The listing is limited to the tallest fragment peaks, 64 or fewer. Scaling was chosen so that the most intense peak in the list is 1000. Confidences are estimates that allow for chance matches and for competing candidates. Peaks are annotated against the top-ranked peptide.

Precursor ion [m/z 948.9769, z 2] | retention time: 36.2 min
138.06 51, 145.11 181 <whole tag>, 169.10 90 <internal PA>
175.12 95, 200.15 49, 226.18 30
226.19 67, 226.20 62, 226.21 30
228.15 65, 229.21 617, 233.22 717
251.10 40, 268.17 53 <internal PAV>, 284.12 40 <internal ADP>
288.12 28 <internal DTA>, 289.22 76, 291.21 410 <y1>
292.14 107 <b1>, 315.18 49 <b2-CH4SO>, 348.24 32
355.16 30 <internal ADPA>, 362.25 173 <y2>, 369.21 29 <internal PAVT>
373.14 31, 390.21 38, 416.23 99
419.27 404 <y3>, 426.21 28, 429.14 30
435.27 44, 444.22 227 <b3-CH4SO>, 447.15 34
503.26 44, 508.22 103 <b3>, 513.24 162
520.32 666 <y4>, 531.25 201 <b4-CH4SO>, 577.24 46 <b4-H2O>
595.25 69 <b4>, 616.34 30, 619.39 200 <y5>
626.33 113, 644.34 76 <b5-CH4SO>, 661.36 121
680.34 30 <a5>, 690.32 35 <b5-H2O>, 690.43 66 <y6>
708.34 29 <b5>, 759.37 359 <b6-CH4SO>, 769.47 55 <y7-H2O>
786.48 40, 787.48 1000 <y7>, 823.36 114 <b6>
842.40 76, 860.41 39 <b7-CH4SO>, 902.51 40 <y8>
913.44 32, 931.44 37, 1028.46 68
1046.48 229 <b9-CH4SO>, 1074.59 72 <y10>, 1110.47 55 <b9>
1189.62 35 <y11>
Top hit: (itraq4)-M(ox)SESLDTADPAVTGAK(itraq4)
Confidence: very strong
Modifications: an iTRAQ 4-plex tag on the N-terminus, oxidation on M1 and an iTRAQ 4-plex tag on K16; Calculated monoisotopic mass: 1895.9390 Da; Precursor error: +0.1 ppm; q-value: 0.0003; Source protein: Ras-related protein Rab-3A (Rab3a, P63011); Residues: 187-202; Neutral mass: 1895.939 Da

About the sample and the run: The sample originates from Mus musculus. An enhancer in the IGF2 locus found hypomethylated in neurons of people with major psychosis was deleted in mice to test its role in dopamine function. Striatal synaptosomes from wild-type and Igf2 enhancer knockout mice (two pools of three mice per genotype) were compared by iTRAQ 4-plex quantitative proteomics. Peptides were produced with trypsin as the protease. The mass spectrometer used for acquisition was Q Exactive.